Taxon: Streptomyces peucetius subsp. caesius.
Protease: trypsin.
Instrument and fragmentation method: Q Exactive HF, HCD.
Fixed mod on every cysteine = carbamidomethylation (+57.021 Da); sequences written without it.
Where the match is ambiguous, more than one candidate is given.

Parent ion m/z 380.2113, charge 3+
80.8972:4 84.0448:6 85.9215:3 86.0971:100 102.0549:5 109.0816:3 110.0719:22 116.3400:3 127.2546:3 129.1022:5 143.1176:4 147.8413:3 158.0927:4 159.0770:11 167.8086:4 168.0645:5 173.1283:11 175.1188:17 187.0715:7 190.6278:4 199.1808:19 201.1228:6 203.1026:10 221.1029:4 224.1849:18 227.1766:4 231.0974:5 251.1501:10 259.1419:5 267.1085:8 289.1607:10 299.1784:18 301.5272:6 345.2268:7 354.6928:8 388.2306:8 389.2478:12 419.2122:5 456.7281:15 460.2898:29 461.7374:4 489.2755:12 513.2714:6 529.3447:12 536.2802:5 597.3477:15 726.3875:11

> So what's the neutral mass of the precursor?
From (m/z − 1.00728) × 3 we get 1137.612 Da.

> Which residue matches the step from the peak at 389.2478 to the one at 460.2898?
The residue matching the gap of 71.0420 is alanine (A), residue mass 71.0371.

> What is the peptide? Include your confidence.
LLGEEHALTR (confidence 0.90)

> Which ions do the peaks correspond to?
84.0448: imm E-H2O; 86.0971: imm L/I; 102.0549: imm E; 110.0719: imm H; 158.0927: y1-NH3; 159.0770: internal GE-CO; 175.1188: y1; 187.0715: internal GE; 199.1808: a2; 227.1766: b2; 259.1419: y2-NH3; 267.1085: internal EH; 299.1784: y5++; 354.6928: y6-H2O++; 389.2478: y3; 419.2122: y7-H2O++; 456.7281: y8++; 460.2898: y4; 513.2714: y9++; 597.3477: y5; 726.3875: y6

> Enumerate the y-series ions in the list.
y1, y3, y4, y5, y6, y8 and y9.

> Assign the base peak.
mz=86.0971; ion=imm L/I; description=the immonium ion of leucine or isoleucine